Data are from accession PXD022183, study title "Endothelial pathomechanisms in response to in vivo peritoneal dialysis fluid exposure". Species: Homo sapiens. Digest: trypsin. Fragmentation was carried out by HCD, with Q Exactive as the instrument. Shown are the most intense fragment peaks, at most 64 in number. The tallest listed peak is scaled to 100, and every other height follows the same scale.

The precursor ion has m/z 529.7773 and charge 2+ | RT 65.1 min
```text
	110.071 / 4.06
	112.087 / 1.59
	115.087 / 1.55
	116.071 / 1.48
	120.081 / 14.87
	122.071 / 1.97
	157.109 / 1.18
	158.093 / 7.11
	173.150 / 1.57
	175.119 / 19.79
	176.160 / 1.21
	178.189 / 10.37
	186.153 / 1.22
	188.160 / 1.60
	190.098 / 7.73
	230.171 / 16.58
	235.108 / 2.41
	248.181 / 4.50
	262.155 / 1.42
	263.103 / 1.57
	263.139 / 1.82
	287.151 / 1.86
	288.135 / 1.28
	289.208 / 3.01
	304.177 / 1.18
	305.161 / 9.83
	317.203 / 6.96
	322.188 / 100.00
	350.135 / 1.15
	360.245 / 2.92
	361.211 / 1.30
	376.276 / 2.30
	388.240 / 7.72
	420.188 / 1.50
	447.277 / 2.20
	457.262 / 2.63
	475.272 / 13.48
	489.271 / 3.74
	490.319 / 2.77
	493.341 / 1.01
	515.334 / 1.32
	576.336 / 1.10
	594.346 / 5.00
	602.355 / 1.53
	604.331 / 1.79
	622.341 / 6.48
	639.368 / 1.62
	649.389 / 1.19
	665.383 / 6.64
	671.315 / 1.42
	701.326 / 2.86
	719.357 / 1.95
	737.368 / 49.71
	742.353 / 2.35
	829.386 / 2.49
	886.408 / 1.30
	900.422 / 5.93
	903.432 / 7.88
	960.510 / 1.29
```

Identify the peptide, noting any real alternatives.
- [TMT6plex]-SASFDFR (very high, 99%)

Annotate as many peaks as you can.
y1 175.119, y2 322.188, y5 671.315, y6 742.353, b1 317.203, b2 388.240, b3 475.272, b4 622.341, b5 737.368, y1-H2O 157.109, y1-NH3 158.093, y2-H2O 304.177, y2-NH3 305.161, y3-NH3 420.188, b3-H2O 457.262, b4-H2O 604.331, b5-H2O 719.357, a1 289.208, a2 360.245, a3 447.277, a4 594.346, int. SF 235.108, int. FD 263.103, int. SFD 350.135, imm R-NH3 112.087, imm F 120.081, tag ion 230.171

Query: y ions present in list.
y1, y2, y5 and y6.

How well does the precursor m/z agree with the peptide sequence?
With a calculated m/z of 529.7771, the error comes to +0.5 ppm.

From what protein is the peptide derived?
Aminoacylase-1 (ACY1, Q03154), residues 270 to 276.

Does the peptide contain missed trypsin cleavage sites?
None were missed.